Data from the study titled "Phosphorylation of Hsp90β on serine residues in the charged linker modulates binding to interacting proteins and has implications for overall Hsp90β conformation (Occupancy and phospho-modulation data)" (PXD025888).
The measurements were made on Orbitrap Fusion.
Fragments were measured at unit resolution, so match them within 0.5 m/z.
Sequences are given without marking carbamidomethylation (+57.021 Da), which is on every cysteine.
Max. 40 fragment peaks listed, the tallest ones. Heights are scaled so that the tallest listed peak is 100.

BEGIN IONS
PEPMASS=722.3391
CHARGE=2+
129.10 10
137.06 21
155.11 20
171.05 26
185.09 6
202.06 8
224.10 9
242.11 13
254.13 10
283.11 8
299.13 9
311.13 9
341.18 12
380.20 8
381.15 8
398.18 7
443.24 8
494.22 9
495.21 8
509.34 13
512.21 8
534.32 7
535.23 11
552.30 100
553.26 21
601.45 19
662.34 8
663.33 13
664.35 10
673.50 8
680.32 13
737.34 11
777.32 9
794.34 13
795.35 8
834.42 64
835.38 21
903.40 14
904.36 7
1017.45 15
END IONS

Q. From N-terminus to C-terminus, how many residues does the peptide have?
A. Length: 14 residues.

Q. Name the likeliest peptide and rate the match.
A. LGASNS(ph)PGQPNSVK(+8)
Reliability: almost certain

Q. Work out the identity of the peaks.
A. 137.06 y1-H2O | 155.11 y1 | 171.05 b2 | 224.10 b3-H2O | 242.11 b3 | 254.13 y2 | 311.13 b4-H2O | 341.18 y3 | 443.24 b5 | 509.34 y10-H3PO4^2 | 512.21 b6-H3PO4 | 534.32 y5-H2O | 535.23 y5-NH3 | 552.30 y5 | 553.26 y5 13C | 662.34 y6-H2O | 663.33 y6-NH3 | 680.32 y6 | 737.34 y7 | 794.34 b9-H3PO4 | 795.35 b9-H3PO4 13C | 834.42 y8 | 835.38 y8 13C | 903.40 y9-H3PO4 | 904.36 y9-H3PO4 13C | 1017.45 y10-H3PO4